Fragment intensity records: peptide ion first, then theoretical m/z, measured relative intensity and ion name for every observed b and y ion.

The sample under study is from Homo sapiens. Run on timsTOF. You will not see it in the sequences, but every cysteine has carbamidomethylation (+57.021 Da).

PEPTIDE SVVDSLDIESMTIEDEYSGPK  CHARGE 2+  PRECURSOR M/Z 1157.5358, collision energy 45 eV
244.166 [0.452] y2
301.187 [0.466] y3
388.219 [0.213] y4
401.203 [0.457] b4
488.235 [0.321] b5
551.282 [0.625] y5
601.319 [0.674] b6
680.325 [0.226] y6
716.346 [0.679] b7
795.352 [0.271] y7
829.430 [1.000] b8
924.395 [0.521] y8
958.473 [0.389] b9
1037.479 [0.312] y9
1045.505 [0.312] b10
1138.526 [0.217] y10
1176.545 [0.181] b11
1269.567 [0.380] y11
1277.593 [0.190] b12
1356.599 [0.407] y12
1485.641 [0.430] y13
1519.720 [0.149] b14
1598.725 [0.213] y14

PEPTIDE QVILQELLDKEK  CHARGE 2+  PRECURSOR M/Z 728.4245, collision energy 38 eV
228.134 [0.541] b2
341.218 [0.274] b3
404.250 [0.645] y3
454.302 [0.395] b4
519.277 [0.702] y4
582.361 [0.331] b5
632.361 [0.371] y5
711.404 [0.718] b6
745.445 [0.492] y6
824.488 [0.500] b7
874.488 [1.000] y7
1002.547 [0.202] y8
1115.631 [0.766] y9
1228.715 [0.863] y10
1309.736 [0.500] b11
1327.783 [0.218] y11

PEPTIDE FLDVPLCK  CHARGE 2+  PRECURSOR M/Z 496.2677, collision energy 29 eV
261.160 [0.310] b2
307.143 [0.237] y2
376.187 [0.200] b3
420.228 [0.240] y3
475.255 [0.157] b4
517.280 [1.000] y4
572.308 [0.439] b5
616.349 [0.574] y5
731.376 [0.672] y6
844.460 [0.293] y7

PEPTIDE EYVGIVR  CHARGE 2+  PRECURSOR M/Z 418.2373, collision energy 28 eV
274.187 [0.455] y2
293.113 [0.158] b2
387.271 [0.201] y3
444.293 [1.000] y4
543.361 [0.545] y5
706.425 [0.302] y6

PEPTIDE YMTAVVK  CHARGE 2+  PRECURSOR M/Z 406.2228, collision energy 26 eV
246.181 [0.740] y2
345.250 [0.291] y3
416.287 [0.653] y4
517.334 [1.000] y5
648.375 [0.488] y6

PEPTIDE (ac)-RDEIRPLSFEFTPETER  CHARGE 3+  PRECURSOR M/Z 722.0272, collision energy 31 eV
440.214 [0.478] y7^2+
504.735 [0.450] y8^2+
505.275 [1.000] b8^2+
534.252 [0.239] y4
556.273 [0.577] b4
578.269 [0.860] y9^2+
643.330 [0.450] b10^2+
804.904 [0.802] y13^2+
879.421 [0.423] y7
880.436 [0.311] b14^2+
1008.463 [0.176] y8
1009.543 [0.527] b8
1155.532 [0.257] y9
1156.611 [0.189] b9

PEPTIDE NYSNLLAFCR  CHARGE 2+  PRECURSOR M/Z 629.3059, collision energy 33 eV
335.150 [0.245] y2
482.218 [0.375] y3
553.255 [0.355] y4
592.273 [0.430] b5
666.339 [1.000] y5
705.357 [0.490] b6
779.423 [0.430] y6
893.466 [0.195] y7
980.498 [0.460] y8

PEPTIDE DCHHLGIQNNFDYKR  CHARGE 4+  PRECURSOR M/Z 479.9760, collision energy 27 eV
233.642 [0.218] y3^2+
275.595 [0.313] b4^2+
303.214 [0.271] y2
332.137 [0.489] b5^2+
360.648 [0.221] b6^2+
364.690 [0.303] y5^2+
413.124 [0.181] b3
417.190 [0.275] b7^2+
421.711 [0.211] y6^2+
466.277 [0.191] y3
481.219 [0.246] b8^2+
538.241 [0.300] b9^2+
542.762 [0.161] y8^2+
550.183 [0.174] b4
581.304 [1.000] y4
595.262 [0.171] b10^2+
627.815 [0.136] y10^2+
663.267 [0.377] b5
668.796 [0.305] b11^2+
684.357 [0.144] y11^2+
720.288 [0.370] b6
726.310 [0.176] b12^2+
728.373 [0.238] y5
833.372 [0.171] b7
842.416 [0.107] y6
956.458 [0.161] y7
961.431 [0.104] b8
1084.517 [0.149] y8